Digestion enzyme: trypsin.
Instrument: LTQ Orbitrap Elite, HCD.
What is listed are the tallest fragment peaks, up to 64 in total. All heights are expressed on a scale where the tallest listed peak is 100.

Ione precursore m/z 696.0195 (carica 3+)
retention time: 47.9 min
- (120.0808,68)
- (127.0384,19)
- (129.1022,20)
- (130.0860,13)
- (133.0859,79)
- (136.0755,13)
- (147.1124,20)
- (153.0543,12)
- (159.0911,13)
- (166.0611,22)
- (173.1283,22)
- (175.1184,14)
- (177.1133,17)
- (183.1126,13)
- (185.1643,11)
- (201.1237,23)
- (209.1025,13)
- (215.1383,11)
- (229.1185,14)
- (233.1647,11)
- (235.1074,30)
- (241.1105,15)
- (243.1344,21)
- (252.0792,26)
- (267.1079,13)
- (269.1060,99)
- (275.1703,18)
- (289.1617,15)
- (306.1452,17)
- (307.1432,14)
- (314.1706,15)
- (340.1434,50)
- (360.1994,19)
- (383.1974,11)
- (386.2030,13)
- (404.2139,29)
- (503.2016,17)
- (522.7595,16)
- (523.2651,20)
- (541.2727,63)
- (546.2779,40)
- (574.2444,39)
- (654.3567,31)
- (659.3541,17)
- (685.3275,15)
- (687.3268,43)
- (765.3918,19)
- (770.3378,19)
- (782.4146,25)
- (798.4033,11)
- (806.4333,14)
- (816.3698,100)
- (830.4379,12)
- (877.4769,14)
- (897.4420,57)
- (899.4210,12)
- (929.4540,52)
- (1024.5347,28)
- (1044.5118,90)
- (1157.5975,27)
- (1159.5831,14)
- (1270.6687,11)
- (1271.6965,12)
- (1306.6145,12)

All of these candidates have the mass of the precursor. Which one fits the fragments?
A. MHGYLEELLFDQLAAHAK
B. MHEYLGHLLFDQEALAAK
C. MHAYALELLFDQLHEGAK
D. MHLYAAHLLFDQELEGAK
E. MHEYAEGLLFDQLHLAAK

It is C, MHAYALELLFDQLHEGAK. Matches (b and y ions) = 2 for A, 3 for B, 18 for C, 5 for D and 3 for E.

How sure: 0.99
Fragment matches:
mz,ion
147.1124,y1
275.1703,y3
404.2139,y4
541.2727,y5
654.3567,y6
782.4146,y7
897.4420,y8
1044.5118,y9
522.7595,y9^2
1157.5975,y10
1270.6687,y11
269.1060,b2
340.1434,b3
503.2016,b4
574.2444,b5
687.3268,b6
816.3698,b7
929.4540,b8
129.1022,y1-18
130.0860,y1-17
201.1237,y2-17
386.2030,y4-18
523.2651,y5-18
765.3918,y7-17
383.1974,y7-17^2
1024.5347,b9-18
241.1105,a2
209.1025,int(HA)
215.1383,int(LE-28)
235.1074,int(AY)
243.1344,int(LE)
267.1079,int(HE)
306.1452,int(AYA)
314.1706,int(ALE)
120.0808,Imm-F
136.0755,Imm-Y